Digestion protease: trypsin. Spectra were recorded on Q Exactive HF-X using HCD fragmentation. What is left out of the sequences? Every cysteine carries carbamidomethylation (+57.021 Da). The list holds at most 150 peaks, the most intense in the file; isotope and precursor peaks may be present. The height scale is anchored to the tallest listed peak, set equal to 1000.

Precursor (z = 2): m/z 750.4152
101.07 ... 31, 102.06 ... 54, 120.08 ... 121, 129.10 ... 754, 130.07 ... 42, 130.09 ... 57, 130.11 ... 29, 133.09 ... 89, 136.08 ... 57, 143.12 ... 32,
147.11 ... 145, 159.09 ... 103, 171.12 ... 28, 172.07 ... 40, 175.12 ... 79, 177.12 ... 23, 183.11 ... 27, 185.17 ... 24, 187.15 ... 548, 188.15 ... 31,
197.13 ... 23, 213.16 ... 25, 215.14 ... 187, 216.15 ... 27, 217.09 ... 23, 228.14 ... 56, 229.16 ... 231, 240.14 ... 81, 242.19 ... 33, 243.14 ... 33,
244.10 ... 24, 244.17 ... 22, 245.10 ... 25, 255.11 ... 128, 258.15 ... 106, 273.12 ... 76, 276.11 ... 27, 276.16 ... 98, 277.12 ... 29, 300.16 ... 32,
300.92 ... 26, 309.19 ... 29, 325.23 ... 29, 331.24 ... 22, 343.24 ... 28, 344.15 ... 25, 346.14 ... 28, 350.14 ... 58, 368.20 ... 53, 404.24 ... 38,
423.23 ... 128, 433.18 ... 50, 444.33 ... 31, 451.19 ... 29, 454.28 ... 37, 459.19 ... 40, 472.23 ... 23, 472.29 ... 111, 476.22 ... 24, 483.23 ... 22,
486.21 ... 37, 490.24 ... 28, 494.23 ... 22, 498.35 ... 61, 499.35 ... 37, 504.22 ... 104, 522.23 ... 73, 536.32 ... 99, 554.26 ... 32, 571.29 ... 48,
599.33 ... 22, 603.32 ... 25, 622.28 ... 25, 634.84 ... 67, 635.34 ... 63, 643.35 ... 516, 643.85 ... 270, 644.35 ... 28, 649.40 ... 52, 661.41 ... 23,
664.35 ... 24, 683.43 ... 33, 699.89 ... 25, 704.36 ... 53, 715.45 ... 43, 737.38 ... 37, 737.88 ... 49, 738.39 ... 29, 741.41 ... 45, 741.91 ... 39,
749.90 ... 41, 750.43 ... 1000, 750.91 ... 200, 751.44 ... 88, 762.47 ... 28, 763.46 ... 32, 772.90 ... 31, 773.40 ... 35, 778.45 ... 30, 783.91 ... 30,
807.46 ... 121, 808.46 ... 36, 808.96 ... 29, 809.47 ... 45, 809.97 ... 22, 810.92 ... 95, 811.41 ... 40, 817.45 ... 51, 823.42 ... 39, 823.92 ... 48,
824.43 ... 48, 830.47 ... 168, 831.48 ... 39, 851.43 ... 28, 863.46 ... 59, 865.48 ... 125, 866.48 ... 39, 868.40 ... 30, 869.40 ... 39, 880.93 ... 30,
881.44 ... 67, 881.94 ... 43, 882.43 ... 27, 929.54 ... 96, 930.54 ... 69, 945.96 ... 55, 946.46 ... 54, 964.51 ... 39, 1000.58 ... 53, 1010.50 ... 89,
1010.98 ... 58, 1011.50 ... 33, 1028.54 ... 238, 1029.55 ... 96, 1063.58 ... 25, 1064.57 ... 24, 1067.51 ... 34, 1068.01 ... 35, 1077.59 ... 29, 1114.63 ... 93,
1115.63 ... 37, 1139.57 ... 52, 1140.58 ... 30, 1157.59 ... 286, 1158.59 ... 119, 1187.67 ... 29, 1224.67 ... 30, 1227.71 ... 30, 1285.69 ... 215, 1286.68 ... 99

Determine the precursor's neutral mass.
M = (m/z − 1.00728) × 2 = 1498.816 Da.

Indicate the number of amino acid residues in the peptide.
Number of residues: 12.

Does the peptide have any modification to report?
Nope.

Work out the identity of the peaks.
y1+ 147.11, y2+ 276.16, y3+ 423.23, y4+ 536.32, y5+ 649.40, y6+ 778.45, y7+ 865.48, y8+ 1028.54, y9+ 1157.59, y10+ 1285.69, y10++ 643.35, y11++ 699.89, b2+ 215.14, b3+ 343.24, b7+ 851.43, b8+ 964.51, b9+ 1077.59, b10+ 1224.67, y1-H2O+ 129.10, y1-NH3+ 130.09, y2-H2O+ 258.15, y9-H2O+ 1139.57, y10-NH3++ 634.84, b2-H2O+ 197.13, b3-H2O+ 325.23, b4-H2O+ 454.28, a2+ 187.15, precursor-H2O++ 741.41, int(SE) 217.09, int(IK) 242.19, int(EI) 243.14, int(FE) 277.12, imm(E) 102.06, imm(F) 120.08, imm(Y) 136.08, y1-H2O+ M+1 130.11, a2+ M+1 188.15, b2+ M+1 216.15, y10-NH3++ M+1 635.34, y10++ M+1 643.85, y10++ M+2 644.35, precursor-H2O++ M+1 741.91, y7+ M+1 866.48, y8+ M+1 1029.55, y9-H2O+ M+1 1140.58, y9+ M+1 1158.59, y10+ M+1 1286.68

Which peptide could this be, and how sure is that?
  TIKEYSEILFEK | secure

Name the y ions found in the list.
y1, y2, y3, y4, y5, y6, y7, y8, y9, y10 and y11.

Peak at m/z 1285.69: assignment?
The ion y10+ gives the peak at m/z 1285.69; it corresponds to the last 10 residues (KEYSEILFEK), charge 1+.

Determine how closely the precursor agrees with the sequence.
Error in ppm: +15.9 (calculated m/z 750.4032).